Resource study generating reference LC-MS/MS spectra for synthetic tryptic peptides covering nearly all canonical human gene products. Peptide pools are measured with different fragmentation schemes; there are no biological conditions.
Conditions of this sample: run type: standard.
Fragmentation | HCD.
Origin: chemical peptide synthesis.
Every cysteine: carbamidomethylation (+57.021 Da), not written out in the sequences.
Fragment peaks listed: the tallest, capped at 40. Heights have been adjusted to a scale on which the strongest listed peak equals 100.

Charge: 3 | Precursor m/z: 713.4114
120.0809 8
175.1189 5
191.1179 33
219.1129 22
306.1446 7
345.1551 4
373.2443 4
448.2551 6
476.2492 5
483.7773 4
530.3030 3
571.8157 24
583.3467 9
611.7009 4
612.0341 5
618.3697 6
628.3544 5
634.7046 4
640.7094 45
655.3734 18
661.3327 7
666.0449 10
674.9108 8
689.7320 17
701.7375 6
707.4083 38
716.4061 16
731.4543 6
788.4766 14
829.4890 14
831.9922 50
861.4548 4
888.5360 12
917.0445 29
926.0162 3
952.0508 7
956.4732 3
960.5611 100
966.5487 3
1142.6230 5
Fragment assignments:
  175.1189 y1
  716.4061 y6
  829.4890 y7
  966.5487 y8
  483.7773 y8^2
  618.3697 y10^2
  674.9108 y11^2
  731.4543 y12^2
  788.4766 y13^2
  831.9922 y14^2
  888.5360 y15^2
  917.0445 y16^2
  611.7009 y16^3
  960.5611 y17^2
  640.7094 y17^3
  689.7320 y18^3
  219.1129 b2
  306.1446 b3
  476.2492 b5
  530.3030 b10^2
  655.3734 b12^2
  926.0162 b17^2
  952.0508 y17-17^2
  345.1551 b4-18
  191.1179 a2
  448.2551 a5
  707.4083 precursor-18^3
  120.0809 F immonium
  612.0341 y16^3 13C
Top candidate: AFSGLSNLLRLHLNSNLLR (99%)
Formula: C95H160N30O26
Mass error: +0.2 ppm
Explained intensity: 86%
Bond coverage: 15 of 18
Observed mass: 2137.212 Da
Order not shown by the fragments: N14-L17